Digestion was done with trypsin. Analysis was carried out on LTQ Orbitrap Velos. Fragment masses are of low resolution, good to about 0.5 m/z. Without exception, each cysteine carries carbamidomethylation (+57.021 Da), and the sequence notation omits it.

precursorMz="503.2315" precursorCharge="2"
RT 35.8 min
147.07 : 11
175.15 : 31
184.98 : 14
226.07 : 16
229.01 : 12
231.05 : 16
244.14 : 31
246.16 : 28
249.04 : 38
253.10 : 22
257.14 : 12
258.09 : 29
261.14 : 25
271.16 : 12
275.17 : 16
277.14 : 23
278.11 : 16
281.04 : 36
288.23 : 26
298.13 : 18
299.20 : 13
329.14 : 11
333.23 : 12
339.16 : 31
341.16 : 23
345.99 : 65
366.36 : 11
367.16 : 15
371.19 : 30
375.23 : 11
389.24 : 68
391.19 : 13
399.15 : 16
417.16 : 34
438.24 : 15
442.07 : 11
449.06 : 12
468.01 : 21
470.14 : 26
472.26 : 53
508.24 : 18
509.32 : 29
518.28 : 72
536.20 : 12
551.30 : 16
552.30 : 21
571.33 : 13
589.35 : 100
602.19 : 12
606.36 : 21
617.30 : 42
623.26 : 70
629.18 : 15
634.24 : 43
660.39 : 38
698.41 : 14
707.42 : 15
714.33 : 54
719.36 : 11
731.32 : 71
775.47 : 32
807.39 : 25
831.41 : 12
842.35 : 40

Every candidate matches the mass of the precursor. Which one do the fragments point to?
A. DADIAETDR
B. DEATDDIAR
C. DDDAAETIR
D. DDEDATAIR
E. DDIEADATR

C = DDDAAETIR.

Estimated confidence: 99%
Identified fragments: 175.15 = y(1); 288.23 = y(2); 389.24 = y(3); 518.28 = y(4); 589.35 = y(5); 660.39 = y(6); 775.47 = y(7); 231.05 = b(2); 345.99 = b(3); 417.16 = b(4); 617.30 = b(6); 831.41 = b(8); 271.16 = y(2)-NH3; 571.33 = y(5)-H2O; 399.15 = b(4)-H2O; 470.14 = b(5)-H2O